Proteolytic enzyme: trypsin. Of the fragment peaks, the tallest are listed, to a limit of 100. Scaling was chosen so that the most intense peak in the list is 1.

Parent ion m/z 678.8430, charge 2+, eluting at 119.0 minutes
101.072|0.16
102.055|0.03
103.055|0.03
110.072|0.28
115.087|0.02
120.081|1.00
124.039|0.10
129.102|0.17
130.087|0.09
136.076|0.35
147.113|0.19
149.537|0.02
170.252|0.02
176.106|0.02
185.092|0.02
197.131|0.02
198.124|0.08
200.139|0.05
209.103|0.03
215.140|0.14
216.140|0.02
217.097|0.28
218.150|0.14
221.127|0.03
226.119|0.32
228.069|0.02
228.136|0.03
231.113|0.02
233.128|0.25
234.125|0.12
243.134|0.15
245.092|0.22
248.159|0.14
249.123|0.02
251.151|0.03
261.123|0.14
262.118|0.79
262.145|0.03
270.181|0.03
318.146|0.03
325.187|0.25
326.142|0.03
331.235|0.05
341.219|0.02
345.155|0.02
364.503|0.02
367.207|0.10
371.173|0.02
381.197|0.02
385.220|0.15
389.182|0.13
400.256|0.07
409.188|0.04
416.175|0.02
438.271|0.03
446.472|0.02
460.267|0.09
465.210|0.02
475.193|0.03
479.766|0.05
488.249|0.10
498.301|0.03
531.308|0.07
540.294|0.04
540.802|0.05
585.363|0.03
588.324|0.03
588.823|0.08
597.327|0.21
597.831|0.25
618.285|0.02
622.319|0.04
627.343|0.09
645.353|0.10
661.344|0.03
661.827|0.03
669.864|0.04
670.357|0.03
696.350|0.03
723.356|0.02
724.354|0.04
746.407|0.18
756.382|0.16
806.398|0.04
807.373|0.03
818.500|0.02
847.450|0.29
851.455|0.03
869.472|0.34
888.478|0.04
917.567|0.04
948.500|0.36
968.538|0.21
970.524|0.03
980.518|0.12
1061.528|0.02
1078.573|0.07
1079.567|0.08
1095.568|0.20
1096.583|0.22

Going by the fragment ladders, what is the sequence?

A neutral mass of 1355.671 Da follows from the precursor at m/z 678.8430 with charge 2+.

Reading the y ions from the C-terminus, with water plus a proton (19.018) as the start:
y1 147.113: +128.095 = K
y2 218.150: +71.037 = A
y3 331.235: +113.085 = L/I
y5 531.308: +200.073 = a gap consistent with A + E
y6 645.353: +114.045 = N
y7 746.407: +101.054 = T
y8 847.450: +101.043 = T
y9 948.500: +101.050 = T
y10 1095.568: +147.068 = F
Remainder from the last y ion to MH+: 261.11 = a gap consistent with F + N

b ladder, starting at 1.007 for a proton, read from the N-terminus:
b2 262.118: +261.111 = a gap consistent with F + N
b3 409.188: +147.070 = F

That gives {261.111}FTTTN{200.073}LAK; these steps do not settle the rest. Mass does not tell L from I, so L stands for either.

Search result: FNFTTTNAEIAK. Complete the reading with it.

FN accounts for the 261.111 gap (calc. 261.111).
AE accounts for the 200.073 gap (calc. 200.080).
Peptide mass: 1355.672 Da (calculated).

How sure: confident, 99%
Fragment annotation:
102.06	immonium E
120.08	immonium F
129.10	y1-H2O
130.09	y1-NH3
147.11	y1
200.14	y2-H2O
218.15	y2
234.13	a2
245.09	b2-NH3
262.12	b2
331.24	y3
381.20	a3
409.19	b3
416.18	internal-TNAE
531.31	y5
627.34	y6-H2O
645.35	y6
746.41	y7
847.45	y8
948.50	y9
1095.57	y10